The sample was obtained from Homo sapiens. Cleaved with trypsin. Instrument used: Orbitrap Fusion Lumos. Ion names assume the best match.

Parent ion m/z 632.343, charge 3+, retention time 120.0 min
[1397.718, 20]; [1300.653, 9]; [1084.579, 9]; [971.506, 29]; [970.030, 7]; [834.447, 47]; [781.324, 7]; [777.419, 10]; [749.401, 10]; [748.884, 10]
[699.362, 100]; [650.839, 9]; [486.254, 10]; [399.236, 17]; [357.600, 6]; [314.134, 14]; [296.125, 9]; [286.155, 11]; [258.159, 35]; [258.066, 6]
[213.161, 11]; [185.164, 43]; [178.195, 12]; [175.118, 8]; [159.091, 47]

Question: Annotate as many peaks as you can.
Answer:
mz,ion
175.118,y1
777.419,y7
834.447,y8
971.506,y9
486.254,y9(2+)
1084.579,y10
1300.653,y12
650.839,y12(2+)
1397.718,y13
699.362,y13(2+)
748.884,y14(2+)
213.161,b2
399.236,b3
185.164,a2
258.159,int(VW-CO)
286.155,int(VW)
296.125,int(PSE-H2O)
314.134,int(PSE)
159.091,imm W

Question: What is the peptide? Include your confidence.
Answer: {"LVWVPSELHGFEAAALR": "confident"}

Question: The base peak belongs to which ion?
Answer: The peak at m/z 699.362 is y13(2+): the last 13 residues (PSELHGFEAAALR), charge 2+.

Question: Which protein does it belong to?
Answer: Myosin-14 (MYH14, Q7Z406), residues 55 to 71.

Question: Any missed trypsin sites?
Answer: No missed cleavages.